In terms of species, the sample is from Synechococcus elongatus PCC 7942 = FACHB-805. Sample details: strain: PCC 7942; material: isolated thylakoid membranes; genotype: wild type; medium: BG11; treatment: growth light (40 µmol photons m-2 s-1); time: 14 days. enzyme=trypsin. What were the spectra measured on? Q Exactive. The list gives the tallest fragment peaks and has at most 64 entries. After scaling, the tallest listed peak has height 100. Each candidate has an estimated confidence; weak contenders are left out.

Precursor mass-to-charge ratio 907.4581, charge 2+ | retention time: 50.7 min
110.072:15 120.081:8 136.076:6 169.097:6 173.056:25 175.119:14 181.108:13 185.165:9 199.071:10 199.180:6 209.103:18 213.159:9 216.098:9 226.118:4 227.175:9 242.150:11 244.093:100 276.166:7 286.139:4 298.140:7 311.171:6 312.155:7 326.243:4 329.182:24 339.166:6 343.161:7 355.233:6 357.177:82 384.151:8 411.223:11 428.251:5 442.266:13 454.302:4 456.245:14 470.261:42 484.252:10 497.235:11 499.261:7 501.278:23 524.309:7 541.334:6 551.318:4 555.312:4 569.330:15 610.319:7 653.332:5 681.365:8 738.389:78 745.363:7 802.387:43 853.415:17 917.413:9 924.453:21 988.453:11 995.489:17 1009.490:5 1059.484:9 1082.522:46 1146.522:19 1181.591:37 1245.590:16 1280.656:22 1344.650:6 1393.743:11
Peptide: DGAILVVSAADGPM(ox)PQTR
Confidence: near certain, 99%
Lower-ranked matches: n/a
PTMs: oxidation on M14 | Calculated mass: 1812.9040 Da | Explained intensity: 81% | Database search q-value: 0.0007 | From protein: Elongation factor Tu (tuf, P33171) | Residues: 100-117 | Peptide ends: one end was not made by the enzyme | Order not shown by the fragments: D1-G2, P13-M14, P15-Q16
Ions assigned:
173.06,b2
175.12,y1
185.17,int. LV-CO
199.18,int. IL-CO
213.16,int. LV
216.10,a3
226.12,int. PQ
227.18,int. IL
242.15,int. GAI
244.09,b3
276.17,y2
326.24,int. ILV
329.18,a4
339.17,b4-H2O
355.23,int. GAIL
357.18,b4
442.27,a5
470.26,b5
484.25,y4-NH3
501.28,y4
541.33,a6
551.32,b6-H2O
569.33,b6
681.37,y6-CH4SO
738.39,y7-CH4SO
745.36,y6
802.39,y7
853.42,y8-CH4SO
917.41,y8
924.45,y9-CH4SO
988.45,y9
995.49,y10-CH4SO
1059.48,y10
1082.52,y11-CH4SO
1146.52,y11
1181.59,y12-CH4SO
1245.59,y12
1280.66,y13-CH4SO
1344.65,y13
1393.74,y14-CH4SO